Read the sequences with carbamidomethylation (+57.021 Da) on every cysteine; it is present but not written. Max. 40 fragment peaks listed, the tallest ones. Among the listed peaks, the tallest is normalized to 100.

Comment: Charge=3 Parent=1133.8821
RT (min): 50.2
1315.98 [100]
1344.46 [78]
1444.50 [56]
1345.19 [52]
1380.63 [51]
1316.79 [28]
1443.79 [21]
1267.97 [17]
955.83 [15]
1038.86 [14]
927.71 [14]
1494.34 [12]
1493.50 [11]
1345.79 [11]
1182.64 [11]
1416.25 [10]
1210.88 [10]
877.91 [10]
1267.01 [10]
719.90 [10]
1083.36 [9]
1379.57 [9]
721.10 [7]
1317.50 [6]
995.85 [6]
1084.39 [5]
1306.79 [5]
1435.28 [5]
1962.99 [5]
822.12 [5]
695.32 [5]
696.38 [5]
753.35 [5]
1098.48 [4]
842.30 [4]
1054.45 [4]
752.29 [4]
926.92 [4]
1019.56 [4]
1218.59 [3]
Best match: GNDGAVGAAGPP(+15.99)GPTGPTGPP(+15.99)GFP(+15.99)GAVGAKGEAGPQGAR
ID confidence: 35%
Not ruled out: anything else (confidence 65%)
Ions assigned: 1315.98 y29^2+, 1344.46 y30^2+, 1443.79 y33^2+, 955.83 y21^2+, 1038.86 y36^3+, 1493.50 y34^2+, 1210.88 y27^2+, 1267.01 y28^2+, 719.90 y16^2+, 1083.36 y24^2+, 1379.57 y31^2+, 995.85 y34^3+, 1306.79 y29-H2O^2+, 822.12 y18^2+, 753.35 b10-NH3, 1098.48 y12, 842.30 y9, 1054.45 y23^2+, 752.29 b10-H2O, 926.92 y20^2+, 1218.59 b15-NH3

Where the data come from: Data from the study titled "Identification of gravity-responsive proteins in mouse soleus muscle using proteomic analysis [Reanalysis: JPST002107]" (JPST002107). This one is from Mus musculus. Sample conditions: strain: C57BL/6J; material: soleus muscle; treatment: hypergravity. The digestion used trypsin. Instrument used: LTQ Orbitrap Elite. Fragment tolerance: 0.5 m/z.